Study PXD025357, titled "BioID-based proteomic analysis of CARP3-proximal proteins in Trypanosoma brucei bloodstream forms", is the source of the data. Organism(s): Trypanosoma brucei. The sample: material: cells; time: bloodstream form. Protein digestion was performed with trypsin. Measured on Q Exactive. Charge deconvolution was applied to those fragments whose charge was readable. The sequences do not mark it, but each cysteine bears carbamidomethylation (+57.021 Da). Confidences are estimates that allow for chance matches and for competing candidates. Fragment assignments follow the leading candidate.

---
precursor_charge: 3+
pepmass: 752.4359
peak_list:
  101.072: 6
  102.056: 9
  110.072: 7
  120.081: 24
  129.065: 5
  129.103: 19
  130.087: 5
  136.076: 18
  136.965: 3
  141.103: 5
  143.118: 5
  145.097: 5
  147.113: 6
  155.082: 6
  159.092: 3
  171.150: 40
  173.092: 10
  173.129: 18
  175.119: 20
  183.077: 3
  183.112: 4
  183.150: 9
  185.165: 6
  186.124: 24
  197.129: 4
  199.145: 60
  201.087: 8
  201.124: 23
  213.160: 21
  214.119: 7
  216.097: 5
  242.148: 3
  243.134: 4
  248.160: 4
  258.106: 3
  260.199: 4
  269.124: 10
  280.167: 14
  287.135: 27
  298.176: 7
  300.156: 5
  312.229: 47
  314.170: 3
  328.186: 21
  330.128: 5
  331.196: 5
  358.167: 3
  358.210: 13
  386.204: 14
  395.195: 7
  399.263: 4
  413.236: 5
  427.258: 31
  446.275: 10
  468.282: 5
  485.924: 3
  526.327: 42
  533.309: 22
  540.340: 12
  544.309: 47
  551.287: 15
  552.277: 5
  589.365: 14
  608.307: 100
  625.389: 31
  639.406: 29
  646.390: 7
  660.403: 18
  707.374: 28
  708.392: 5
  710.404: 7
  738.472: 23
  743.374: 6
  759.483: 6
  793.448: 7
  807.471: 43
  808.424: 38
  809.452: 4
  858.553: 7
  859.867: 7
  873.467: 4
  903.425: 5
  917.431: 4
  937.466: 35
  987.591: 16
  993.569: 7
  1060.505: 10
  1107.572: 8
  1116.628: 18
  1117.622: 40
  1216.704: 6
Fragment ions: 147.11 -> y1 +K; 248.16 -> y2 +T; 395.20 -> y3 +M[+15.9949]; 551.29 -> y5 +GV; 608.31 -> y6 +G; 707.37 -> y7 +V; 808.42 -> y8 +T; 937.47 -> y9 +E; 1107.57 -> y11 +GI; 199.15 -> b2 +VV; 312.23 -> b3 +L; 526.33 -> b5 +VD; 625.39 -> b6 +V; 738.47 -> b7 +I; 129.10 -> y1-H2O; 130.09 -> y1-NH3; 331.20 -> y3-CH4SO; 544.31 -> y6-CH4SO; 873.47 -> y9-CH4SO; 171.15 -> a2; 214.12 -> int VGG; 280.17 -> int PLS-H2O; 298.18 -> int PLS; 300.16 -> int GIE; 314.17 -> int VDV; 328.19 -> int LVD; 413.24 -> int LGIE; 427.26 -> int VLVD; 468.28 -> int PLSLG; 102.06 -> imm E
Top hit: VVLVDVIPLSLGIETVGGVM[+15.9949]TK
Confidence: confident, 99%
Modified residues: oxidation on M20
Molecular formula: C102H179N23O31S
Bond coverage: 14 of 21
Protein: Glucose-regulated protein 78, putative (Tb11.02.5450, Q384Q5)
Observed mass: 2254.286 Da
Stretches of unproven order: V4-D5, P8-L11, G12-I13, G18-V19